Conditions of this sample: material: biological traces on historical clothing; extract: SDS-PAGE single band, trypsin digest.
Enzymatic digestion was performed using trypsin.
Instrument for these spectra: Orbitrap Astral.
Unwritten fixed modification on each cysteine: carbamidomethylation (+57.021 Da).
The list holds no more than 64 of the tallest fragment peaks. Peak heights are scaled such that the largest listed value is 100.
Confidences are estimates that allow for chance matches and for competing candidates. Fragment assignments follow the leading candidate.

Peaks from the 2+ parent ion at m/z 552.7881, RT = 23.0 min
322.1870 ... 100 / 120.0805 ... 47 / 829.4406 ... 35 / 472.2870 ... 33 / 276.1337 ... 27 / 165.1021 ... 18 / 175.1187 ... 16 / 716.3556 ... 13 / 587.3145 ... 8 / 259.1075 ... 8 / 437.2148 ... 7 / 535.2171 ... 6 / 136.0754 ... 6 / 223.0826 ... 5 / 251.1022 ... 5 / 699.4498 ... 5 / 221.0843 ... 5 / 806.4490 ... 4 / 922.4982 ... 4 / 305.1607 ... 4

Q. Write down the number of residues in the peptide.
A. It has 9 residues.

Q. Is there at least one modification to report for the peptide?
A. None to report.

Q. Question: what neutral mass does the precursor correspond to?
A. The value is 1103.562 Da, the product of (m/z − 1.00728) and 2.

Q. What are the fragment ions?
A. 120.0805 = imm. F, 175.1187 = y1+, 259.1075 = b2-NH3+, 276.1337 = b2+, 472.2870 = y4+, 587.3145 = y5+, 716.3556 = y6+, 829.4406 = y7+

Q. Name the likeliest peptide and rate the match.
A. FQLEDPVTR
How sure: 0.99
Could also be: none close

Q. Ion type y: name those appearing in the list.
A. y1, y4, y5, y6 and y7.

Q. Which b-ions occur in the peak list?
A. b2.